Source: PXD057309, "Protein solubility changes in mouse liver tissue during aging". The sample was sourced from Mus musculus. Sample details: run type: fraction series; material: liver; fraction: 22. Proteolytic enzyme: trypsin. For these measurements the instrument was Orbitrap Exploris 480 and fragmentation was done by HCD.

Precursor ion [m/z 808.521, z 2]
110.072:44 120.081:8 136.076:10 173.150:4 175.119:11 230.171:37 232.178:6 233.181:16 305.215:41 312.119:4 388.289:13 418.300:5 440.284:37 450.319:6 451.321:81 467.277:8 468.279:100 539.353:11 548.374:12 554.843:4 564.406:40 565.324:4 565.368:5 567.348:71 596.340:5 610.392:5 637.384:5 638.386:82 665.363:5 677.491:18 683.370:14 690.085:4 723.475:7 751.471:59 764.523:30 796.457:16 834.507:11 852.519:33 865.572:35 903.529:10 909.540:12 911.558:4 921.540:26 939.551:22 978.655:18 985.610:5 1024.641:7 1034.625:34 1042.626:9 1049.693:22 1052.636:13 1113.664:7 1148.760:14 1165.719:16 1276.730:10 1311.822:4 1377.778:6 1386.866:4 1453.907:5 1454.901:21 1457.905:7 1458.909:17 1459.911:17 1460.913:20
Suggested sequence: (tmtpro)-YVALTSLLK(tmtpro)
Reliability: 99%
Close rivals: n/a
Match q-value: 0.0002; Protein's organism: Mus musculus; Stretches of unproven order: none
Annotated peaks:
451.32	y1
564.41	y2
677.49	y3
764.52	y4
865.57	y5
978.66	y6
1049.69	y7
1148.76	y8
468.28	b1
567.35	b2
638.39	b3
751.47	b4
852.52	b5
939.55	b6
1052.64	b7
1165.72	b8
834.51	b5-H2O
921.54	b6-H2O
1034.63	b7-H2O
440.28	a1
539.35	a2
610.39	a3
723.48	a4
911.56	a6
1024.64	a7
136.08	imm. Y
305.22	tag ion